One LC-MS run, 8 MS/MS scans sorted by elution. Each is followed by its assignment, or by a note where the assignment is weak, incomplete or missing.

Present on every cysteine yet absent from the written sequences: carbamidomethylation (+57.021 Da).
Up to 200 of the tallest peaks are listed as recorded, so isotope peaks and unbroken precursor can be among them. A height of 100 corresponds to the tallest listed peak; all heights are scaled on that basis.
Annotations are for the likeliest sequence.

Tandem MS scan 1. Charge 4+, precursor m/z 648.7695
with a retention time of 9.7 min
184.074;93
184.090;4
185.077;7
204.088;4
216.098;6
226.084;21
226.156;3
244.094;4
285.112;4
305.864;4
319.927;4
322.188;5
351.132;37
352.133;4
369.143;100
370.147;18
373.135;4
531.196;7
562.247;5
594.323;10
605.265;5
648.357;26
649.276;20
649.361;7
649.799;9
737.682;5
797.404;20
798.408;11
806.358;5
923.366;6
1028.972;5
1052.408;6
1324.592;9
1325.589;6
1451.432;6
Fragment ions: none made
Peptide call: not identified
Measured neutral mass: 2591.049 Da

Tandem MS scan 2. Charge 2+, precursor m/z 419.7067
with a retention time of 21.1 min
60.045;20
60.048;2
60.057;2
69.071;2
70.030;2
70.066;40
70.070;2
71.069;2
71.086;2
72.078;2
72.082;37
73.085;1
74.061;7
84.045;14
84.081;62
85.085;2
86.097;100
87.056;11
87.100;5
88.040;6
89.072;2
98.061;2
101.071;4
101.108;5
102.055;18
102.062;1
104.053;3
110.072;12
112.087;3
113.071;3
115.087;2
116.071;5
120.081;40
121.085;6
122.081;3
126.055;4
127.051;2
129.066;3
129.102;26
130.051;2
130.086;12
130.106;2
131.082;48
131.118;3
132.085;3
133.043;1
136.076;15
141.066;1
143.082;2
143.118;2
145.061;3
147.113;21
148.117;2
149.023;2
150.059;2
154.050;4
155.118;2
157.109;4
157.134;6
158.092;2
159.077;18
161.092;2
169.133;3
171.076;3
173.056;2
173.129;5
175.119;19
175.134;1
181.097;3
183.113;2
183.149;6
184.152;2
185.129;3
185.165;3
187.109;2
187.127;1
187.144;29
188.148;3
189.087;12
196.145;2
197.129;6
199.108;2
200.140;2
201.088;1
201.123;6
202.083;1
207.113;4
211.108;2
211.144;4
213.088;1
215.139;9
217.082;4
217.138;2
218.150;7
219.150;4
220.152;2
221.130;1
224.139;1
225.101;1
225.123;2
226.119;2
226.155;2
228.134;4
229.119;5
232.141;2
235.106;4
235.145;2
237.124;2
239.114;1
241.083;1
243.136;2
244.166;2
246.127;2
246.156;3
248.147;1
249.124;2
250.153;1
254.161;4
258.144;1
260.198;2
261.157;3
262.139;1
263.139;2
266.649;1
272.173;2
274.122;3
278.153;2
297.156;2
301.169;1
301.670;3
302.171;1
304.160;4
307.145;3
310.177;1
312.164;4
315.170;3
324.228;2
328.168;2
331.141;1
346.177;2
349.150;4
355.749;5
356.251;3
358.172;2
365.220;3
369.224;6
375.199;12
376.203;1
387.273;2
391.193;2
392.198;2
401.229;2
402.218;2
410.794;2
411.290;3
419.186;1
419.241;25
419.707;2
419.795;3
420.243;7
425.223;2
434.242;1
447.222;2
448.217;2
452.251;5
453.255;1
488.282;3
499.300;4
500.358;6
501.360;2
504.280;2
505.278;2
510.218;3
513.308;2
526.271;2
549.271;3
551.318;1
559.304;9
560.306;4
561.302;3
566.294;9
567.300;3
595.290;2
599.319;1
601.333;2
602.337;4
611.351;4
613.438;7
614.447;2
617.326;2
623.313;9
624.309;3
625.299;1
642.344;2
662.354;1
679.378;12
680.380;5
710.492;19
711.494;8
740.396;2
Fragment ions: 120.081 = imm(F); 72.082 = imm(V); 60.045 = a1; 175.119 = y1; 102.055 = imm(E); 84.045 = imm(E-H2O); 121.085 = imm(F) M+1; 349.150 = b4; 157.109 = y1-H2O; 304.160 = y2; 274.122 = b3-H2O; 145.061 = b2; 112.087 = imm(R-NH3); 158.092 = y1-NH3; 391.193 = y3; 237.124 = y4-NH3++; 419.707 = p++; 127.051 = b2-H2O; 448.217 = b5; 331.141 = b4-H2O; 73.085 = imm(V) M+1
Peptide call: SGFGVSER (confidence 0.25)
Measured neutral mass: 837.399 Da

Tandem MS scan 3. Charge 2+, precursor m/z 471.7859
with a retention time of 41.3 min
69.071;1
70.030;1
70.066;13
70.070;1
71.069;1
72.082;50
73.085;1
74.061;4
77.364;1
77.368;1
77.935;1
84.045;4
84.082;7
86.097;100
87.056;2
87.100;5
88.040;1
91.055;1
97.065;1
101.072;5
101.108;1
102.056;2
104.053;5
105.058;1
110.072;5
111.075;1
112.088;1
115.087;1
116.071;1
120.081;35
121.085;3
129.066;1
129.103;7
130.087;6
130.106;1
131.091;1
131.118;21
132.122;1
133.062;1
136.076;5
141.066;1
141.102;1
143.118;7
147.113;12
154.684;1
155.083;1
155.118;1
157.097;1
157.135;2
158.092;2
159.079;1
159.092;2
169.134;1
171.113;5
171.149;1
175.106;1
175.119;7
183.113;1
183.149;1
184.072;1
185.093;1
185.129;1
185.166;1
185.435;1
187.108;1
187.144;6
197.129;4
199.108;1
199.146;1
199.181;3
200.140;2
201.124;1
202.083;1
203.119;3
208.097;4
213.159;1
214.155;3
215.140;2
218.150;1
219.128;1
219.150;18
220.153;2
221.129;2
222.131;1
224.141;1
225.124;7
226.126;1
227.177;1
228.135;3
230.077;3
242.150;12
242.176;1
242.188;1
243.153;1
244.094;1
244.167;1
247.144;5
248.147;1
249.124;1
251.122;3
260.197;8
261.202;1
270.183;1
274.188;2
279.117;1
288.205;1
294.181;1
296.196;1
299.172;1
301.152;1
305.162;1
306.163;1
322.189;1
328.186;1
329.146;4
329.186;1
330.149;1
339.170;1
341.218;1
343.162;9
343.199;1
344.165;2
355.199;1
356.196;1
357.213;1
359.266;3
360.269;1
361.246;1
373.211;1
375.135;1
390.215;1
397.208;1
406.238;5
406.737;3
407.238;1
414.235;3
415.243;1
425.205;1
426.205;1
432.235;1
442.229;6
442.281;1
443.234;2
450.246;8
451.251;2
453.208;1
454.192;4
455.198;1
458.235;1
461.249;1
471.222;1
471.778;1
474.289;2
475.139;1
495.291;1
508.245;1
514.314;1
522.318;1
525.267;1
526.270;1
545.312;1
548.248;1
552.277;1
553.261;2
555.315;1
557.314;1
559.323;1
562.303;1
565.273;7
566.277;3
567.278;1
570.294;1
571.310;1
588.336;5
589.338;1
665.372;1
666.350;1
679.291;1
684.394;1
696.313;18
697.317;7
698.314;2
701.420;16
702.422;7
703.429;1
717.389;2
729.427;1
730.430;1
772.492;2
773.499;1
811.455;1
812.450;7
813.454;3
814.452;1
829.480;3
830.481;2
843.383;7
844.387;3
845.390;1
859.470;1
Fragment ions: 86.097 = imm(L/I); 72.082 = imm(V); 701.420 = y6; 242.150 = b2; 147.113 = y1; 343.162 = int(LND); 260.197 = y2; 812.450 = y7-NH3; 225.124 = b2-NH3; 129.103 = y1-H2O; 702.422 = y6 M+1; 84.082 = imm(K-NH3); 130.087 = y1-NH3; 442.229 = int(LNDV); 87.100 = imm(L/I) M+1; 588.336 = y5; 406.238 = y7-H2O++; 101.072 = imm(Q); 329.146 = int(NDV); 84.045 = imm(Q-NH3); 230.077 = int(ND); 829.480 = y7; 228.135 = int(LN); 406.737 = y7-H2O++ M+1; 214.155 = a2; 813.454 = y7-NH3 M+1; 359.266 = y3; 474.289 = y4; 200.140 = int(LN-CO); 87.056 = imm(N); 830.481 = y7 M+1; 344.165 = int(LND) M+1; 443.234 = int(LNDV) M+1; 73.085 = imm(V) M+1; 589.338 = y5 M+1; 185.166 = int(VI-CO); 88.040 = imm(D); 243.153 = b2 M+1; 242.188 = y2-H2O; 571.310 = y5-NH3; 261.202 = y2 M+1; 407.238 = y7-H2O++ M+2; 703.429 = y6 M+2; 666.350 = b6-NH3; 471.222 = int(QLND); 130.106 = y1-H2O M+1; 684.394 = y6-NH3; 356.196 = int(QLN); 330.149 = int(NDV) M+1; 213.159 = int(VI); 202.083 = int(ND-CO); 360.269 = y3 M+1; 814.452 = y7-NH3 M+2; 131.091 = y1-NH3 M+1; 224.141 = b2-H2O; 328.186 = int(DVI); 101.108 = imm(K); 226.126 = b2-NH3 M+1
Peptide call: LQLNDVIK (confidence 0.90)
Modified residues: none; Cleavages seen: 7 of 7; Measured neutral mass: 941.557 Da
Likely interfering peptide: VFMDQFR, 2+, precursor 471.73. Ions: 175.119 = y1; 247.144 = b2; 322.189 = y2; 450.246 = y3; 565.273 = y4; 696.313 = y5; 843.383 = y6

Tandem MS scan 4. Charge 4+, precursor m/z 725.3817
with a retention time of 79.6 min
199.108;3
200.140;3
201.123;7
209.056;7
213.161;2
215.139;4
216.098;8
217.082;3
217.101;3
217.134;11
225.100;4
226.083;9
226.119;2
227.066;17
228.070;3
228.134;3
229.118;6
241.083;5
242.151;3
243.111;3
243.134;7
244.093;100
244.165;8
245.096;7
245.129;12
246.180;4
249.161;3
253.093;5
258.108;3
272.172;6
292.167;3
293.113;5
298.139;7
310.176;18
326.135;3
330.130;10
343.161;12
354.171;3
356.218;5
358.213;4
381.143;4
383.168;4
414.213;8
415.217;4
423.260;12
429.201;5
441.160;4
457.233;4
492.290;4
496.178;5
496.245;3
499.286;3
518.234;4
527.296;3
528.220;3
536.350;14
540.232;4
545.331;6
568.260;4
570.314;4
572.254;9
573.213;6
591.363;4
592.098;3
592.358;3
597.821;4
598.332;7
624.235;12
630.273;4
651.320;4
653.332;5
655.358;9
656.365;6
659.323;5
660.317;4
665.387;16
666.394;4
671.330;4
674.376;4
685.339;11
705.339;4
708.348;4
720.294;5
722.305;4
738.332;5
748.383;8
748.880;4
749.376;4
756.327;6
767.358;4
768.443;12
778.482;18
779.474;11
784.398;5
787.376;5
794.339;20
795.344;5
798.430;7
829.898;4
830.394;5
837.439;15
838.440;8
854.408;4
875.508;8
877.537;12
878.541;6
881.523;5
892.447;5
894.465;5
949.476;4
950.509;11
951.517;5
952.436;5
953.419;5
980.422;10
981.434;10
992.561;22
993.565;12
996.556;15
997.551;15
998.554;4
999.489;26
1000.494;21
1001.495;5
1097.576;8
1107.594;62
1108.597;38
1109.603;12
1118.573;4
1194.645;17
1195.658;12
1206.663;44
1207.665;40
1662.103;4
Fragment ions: none made
Peptide call: no confident match
Measured neutral mass: 2897.498 Da

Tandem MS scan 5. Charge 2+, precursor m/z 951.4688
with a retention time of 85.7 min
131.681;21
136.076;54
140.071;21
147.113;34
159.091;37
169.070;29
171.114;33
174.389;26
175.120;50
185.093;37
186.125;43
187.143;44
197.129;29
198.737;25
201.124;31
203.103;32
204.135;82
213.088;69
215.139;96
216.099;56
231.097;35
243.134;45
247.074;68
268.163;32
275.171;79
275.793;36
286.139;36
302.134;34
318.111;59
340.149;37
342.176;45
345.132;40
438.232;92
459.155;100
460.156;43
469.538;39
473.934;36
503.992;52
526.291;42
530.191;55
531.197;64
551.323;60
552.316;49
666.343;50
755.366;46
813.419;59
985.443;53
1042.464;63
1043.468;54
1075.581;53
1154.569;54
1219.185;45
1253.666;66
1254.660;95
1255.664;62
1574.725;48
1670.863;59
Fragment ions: none made
Peptide call: not identified
Measured neutral mass: 1900.923 Da

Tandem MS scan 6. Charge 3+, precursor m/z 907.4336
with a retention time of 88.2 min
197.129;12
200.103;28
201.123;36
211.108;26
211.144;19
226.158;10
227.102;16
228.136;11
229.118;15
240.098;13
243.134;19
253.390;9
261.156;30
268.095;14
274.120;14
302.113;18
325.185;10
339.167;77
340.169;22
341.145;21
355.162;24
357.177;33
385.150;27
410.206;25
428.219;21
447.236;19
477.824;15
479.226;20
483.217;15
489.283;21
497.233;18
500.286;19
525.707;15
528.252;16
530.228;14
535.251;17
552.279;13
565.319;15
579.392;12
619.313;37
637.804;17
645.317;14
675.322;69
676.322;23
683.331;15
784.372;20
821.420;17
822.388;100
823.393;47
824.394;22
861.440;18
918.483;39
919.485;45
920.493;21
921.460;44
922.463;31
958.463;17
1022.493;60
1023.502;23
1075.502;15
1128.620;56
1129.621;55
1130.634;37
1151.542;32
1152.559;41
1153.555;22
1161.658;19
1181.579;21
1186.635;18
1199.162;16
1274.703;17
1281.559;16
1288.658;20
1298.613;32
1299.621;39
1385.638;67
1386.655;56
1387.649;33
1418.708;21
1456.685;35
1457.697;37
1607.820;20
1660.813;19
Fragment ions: none made
Peptide call: unidentified
Measured neutral mass: 2719.279 Da

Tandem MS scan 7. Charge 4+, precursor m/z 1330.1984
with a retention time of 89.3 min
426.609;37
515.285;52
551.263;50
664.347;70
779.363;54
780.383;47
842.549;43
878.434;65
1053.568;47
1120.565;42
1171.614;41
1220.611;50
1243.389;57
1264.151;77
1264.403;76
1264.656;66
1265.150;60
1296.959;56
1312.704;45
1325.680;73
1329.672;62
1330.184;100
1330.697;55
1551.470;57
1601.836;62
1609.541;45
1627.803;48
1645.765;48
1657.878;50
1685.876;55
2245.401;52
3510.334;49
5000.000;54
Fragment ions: none made
Peptide call: none found
Measured neutral mass: 5316.764 Da

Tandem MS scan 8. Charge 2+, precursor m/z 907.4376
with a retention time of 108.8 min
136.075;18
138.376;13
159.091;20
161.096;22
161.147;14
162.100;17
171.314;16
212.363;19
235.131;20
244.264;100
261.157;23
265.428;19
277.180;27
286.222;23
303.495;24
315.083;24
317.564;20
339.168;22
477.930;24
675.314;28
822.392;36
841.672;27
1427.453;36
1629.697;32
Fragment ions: 822.392 = b7; 261.157 = y2
Peptide call: SCSIFLNCQRVTSNK (confidence 0.40)
Measured neutral mass: 1812.861 Da

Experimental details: The runs appear to be proteomic (1 µg total) injections of what may be sand samples, possibly extracted with acetic acid. They fall into two groups (e1 and e2) with three runs each. Apparently 1 µg total protein injected on a Q Exactive with a 12 cm column at room temperature; acetic acid may have been used in extraction. Digestion enzyme: trypsin. Fragmented using HCD.